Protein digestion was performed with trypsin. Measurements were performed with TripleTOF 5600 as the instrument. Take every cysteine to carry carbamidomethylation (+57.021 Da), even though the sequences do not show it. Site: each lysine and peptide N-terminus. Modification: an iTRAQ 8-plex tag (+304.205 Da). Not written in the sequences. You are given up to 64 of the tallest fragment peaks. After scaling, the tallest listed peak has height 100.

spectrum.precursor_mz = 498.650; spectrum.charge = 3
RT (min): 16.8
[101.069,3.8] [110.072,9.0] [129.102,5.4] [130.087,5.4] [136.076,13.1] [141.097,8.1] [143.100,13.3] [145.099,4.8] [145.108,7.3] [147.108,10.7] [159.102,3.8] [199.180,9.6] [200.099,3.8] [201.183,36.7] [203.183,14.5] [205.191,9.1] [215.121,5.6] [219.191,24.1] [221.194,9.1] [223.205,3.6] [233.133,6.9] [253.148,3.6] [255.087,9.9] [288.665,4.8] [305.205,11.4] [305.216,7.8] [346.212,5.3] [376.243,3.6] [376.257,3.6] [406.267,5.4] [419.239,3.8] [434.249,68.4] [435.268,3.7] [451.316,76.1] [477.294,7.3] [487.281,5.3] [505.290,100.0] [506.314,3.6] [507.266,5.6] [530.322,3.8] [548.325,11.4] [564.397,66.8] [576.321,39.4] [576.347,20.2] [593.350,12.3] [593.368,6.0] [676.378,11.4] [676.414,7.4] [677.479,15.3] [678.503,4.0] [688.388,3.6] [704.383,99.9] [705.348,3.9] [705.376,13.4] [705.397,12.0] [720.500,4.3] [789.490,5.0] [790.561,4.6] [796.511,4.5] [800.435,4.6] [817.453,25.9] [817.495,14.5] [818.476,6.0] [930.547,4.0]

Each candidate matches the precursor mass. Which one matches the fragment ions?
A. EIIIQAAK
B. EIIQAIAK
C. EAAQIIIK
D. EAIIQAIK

Result: C, EAAQIIIK.

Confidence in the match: near certain
Assigned peaks: 101.069 (imm(Q)), 200.099 (internal AQ), 305.205 (whole tag), 434.249 (b1), 451.316 (y1), 477.294 (a2), 487.281 (b2-H2O), 505.290 (b2), 548.325 (a3), 564.397 (y2), 576.321 (b3), 676.378 (a4), 677.479 (y3), 704.383 (b4), 705.376 (b4 isotope), 705.397 (b4 isotope), 790.561 (y4), 800.435 (b5-NH3), 817.453 (b5), 930.547 (b6)